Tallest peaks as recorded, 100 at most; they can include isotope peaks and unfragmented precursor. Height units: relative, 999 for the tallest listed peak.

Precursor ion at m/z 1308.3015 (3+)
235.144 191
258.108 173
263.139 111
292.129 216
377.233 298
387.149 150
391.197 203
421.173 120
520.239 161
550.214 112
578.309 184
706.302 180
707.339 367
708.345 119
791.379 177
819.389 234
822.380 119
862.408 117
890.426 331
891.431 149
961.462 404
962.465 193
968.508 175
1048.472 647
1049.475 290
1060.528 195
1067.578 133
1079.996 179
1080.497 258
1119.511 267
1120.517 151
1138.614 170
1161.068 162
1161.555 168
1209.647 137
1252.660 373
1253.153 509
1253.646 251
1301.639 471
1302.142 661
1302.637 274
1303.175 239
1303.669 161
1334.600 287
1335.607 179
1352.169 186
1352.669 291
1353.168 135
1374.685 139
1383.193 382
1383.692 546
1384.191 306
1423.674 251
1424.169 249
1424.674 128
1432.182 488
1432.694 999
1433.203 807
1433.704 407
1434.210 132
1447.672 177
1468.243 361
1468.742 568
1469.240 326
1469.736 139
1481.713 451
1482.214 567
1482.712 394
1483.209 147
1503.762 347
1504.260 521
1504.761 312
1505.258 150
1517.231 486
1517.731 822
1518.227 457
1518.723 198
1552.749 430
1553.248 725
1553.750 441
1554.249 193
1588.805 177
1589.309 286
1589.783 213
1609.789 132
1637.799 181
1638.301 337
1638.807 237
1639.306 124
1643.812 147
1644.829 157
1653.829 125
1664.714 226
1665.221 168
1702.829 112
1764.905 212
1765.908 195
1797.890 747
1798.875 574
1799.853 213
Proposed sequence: VYQEEGLAAVC[+57.0215]TPALR[+6.0201]PPS[+79.9663]PGPVLSQAPEDEGGSPEK[+4.0251] - 99%
Molecular formula: C160[13C]6H259[2H]4N44O61PS; Precursor mass error: +2.2 ppm; Backbone bonds with an ion: 22 of 36; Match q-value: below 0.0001; Protein: Sterol regulatory element-binding protein cleavage-activating protein (SCAP, Q12770); Residues: 919-955; Residues whose order the peaks leave open: V1-Y2, P13-L15, P17-S19, P20-G21, P22-V23, S25-Q26, P28-E29, D30-E31, G32-S34, P35-K37
Interpreted peaks:
a2	235.14
internal QE	258.11
b2	263.14
internal YQ	292.13
y3	377.23
internal QEE	387.15
b3	391.20
internal YQE	421.17
b4	520.24
internal YQEE	550.21
y6	578.31
b6	706.30
b7	819.39
y8	822.38
b8	890.43
b8 iso1	891.43
b9	961.46
b9 iso1	962.47
y10	1048.47
y10 iso1	1049.48
b10	1060.53
y21^2	1080.00
y21^2 iso1	1080.50
y11	1119.51
y11 iso1	1120.52
y22^2	1161.07
y25-98^2	1252.66
y25-98^2 iso1	1253.15
y25-98^2 iso2	1253.65
y25^2	1301.64
y25^2 iso1	1302.14
y25^2 iso2	1302.64
y26-98^2	1303.18
y26-98^2 iso1	1303.67
y13	1334.60
y13 iso1	1335.61
y26^2	1352.17
y26^2 iso1	1352.67
y26^2 iso2	1353.17
y27-98^2	1383.19
y27-98^2 iso1	1383.69
y27-98^2 iso2	1384.19
y27-17^2	1423.67
y27-17^2 iso1	1424.17
y27-17^2 iso2	1424.67
y27^2	1432.18
y27^2 iso1	1432.69
y27^2 iso2	1433.20
y27^2 iso3	1433.70
y14	1447.67
y29-98^2	1468.24
y29-98^2 iso1	1468.74
y29-98^2 iso2	1469.24
y29-98^2 iso3	1469.74
y28^2	1481.71
y28^2 iso1	1482.21
y28^2 iso2	1482.71
y28^2 iso3	1483.21
y30-98^2	1503.76
y30-98^2 iso1	1504.26
y30-98^2 iso2	1504.76
y30-98^2 iso3	1505.26
y29^2	1517.23
y29^2 iso1	1517.73
y29^2 iso2	1518.23
y29^2 iso3	1518.72
y30^2	1552.75
y30^2 iso1	1553.25
y30^2 iso2	1553.75
y30^2 iso3	1554.25
y32-98^2	1588.81
y32-98^2 iso1	1589.31
y32^2	1637.80
y32^2 iso1	1638.30
y32^2 iso2	1638.81
y32^2 iso3	1639.31
y16	1643.81
y16 iso1	1644.83
b16	1764.91
b16 iso1	1765.91
y18	1797.89

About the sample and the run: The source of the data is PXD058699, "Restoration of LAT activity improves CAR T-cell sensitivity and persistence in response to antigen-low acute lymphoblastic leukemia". Sample: Homo sapiens. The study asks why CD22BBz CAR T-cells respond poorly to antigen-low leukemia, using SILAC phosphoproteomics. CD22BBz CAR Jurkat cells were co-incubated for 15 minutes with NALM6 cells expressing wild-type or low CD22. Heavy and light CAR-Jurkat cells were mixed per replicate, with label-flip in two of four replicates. Experimental condition: strain: Jurkat (CD22BBz CAR clone) co-incubated with NALM6; material: cells; time: 15 min co-incubation; extract: phosphopeptides (TiO2 and Fe-NTA enrichment); fraction: high pH fraction 5. Digested with trypsin. Fragmentation was carried out by HCD, with Q Exactive HF-X as the instrument.